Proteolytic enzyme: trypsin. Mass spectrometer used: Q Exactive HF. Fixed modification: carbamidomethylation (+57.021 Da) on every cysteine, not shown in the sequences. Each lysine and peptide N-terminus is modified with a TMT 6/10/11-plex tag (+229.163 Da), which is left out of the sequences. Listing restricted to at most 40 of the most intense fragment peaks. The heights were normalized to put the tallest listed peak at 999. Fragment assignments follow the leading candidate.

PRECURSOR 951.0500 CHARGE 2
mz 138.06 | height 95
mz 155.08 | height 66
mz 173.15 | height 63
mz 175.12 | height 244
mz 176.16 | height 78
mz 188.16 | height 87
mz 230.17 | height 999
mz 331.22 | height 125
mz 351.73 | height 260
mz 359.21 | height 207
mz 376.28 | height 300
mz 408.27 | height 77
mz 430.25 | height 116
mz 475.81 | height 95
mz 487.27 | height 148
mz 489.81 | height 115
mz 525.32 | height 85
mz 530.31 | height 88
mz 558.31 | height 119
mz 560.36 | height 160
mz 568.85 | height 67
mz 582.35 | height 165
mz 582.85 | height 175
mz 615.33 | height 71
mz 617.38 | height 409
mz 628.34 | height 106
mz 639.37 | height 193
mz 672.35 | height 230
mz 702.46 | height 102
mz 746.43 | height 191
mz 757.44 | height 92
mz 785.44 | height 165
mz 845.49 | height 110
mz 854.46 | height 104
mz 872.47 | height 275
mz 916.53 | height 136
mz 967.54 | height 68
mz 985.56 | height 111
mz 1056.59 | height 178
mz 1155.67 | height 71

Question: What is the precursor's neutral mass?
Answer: 1900.085 Da, where the mass equals 2 times (m/z − 1.00728).

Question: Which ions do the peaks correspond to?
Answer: 376.28 [y1], 560.36 [y3], 617.38 [y4], 746.43 [y5], 845.49 [y6], 916.53 [y7], 359.21 [b1], 430.25 [b2], 487.27 [b3], 558.31 [b4], 615.33 [b5], 672.35 [b6], 785.44 [b7], 872.47 [b8], 985.56 [b9], 1056.59 [b10], 1155.67 [b11], 854.46 [b8-18], 967.54 [b9-18], 331.22 [a1], 530.31 [a4], 757.44 [a7], 155.08 [internal-GP], 230.17 [whole tag]

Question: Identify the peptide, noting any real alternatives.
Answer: EAGAGGLSIAVEGPSK
Match confidence: probable, 90%

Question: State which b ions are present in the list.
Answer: b1, b2, b3, b4, b5, b6, b7, b8, b9, b10 and b11.

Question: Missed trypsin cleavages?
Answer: No missed sites.

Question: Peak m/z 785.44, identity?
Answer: That's b7 at m/z 785.44, in other words the first 7 residues (EAGAGGL), charge 1+.

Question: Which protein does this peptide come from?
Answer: Filamin-B (Flnb, Q80X90), residues 2220 to 2235; the same sequence is also encoded elsewhere (other genes: 1).